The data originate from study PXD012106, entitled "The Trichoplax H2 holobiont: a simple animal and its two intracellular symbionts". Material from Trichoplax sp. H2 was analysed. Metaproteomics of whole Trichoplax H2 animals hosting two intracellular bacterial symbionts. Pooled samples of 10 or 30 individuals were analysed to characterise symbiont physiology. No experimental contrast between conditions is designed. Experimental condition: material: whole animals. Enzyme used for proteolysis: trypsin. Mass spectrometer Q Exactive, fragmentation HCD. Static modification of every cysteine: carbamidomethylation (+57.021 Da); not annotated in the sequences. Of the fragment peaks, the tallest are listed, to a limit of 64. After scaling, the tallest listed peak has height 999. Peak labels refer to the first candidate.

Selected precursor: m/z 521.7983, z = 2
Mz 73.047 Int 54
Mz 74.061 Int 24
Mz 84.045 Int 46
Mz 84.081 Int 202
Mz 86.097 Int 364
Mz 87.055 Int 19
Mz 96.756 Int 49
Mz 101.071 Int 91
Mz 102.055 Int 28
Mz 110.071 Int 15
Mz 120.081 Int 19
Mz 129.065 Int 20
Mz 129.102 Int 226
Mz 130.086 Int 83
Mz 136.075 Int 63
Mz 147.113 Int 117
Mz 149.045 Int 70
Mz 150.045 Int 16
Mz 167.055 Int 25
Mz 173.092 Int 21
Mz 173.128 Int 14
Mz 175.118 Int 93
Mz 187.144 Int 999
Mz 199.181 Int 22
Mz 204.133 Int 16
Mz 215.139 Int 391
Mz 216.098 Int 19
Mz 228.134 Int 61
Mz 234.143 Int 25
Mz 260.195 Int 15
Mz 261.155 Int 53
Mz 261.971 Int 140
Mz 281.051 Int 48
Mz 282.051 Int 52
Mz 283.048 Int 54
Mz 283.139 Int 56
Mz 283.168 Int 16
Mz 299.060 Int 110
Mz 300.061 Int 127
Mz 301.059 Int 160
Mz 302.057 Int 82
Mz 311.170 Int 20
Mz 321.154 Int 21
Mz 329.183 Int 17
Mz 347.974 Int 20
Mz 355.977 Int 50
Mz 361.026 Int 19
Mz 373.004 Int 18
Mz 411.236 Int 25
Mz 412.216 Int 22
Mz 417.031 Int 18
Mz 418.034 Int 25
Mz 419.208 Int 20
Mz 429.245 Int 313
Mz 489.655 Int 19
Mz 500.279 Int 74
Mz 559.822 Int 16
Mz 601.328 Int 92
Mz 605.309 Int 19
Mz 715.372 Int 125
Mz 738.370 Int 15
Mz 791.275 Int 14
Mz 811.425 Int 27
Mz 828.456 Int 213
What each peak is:
y1+	147.113
y2+	261.155
y4+	429.245
y5+	500.279
y6+	601.328
y7+	715.372
y8+	828.456
b2+	215.139
y1-H2O+	129.102
y1-NH3+	130.086
y4-H2O+	411.236
y4-NH3+	412.216
y8-NH3+	811.425
a1+	74.061
a2+	187.144
int. TA	173.092
int. NT	216.098
int. LN	228.134
int. PAN	283.139
int. LNT-H2O	311.170
int. LNT	329.183
immonium K-NH3	84.081
immonium L/I	86.097
immonium N	87.055
Best candidate: TILNTAPANK, 99%
Monoisotopic mass: 1041.5819 Da; Intensity explained: 67%; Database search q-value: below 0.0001; Residues whose order the peaks leave open: T1-I2, P7-A8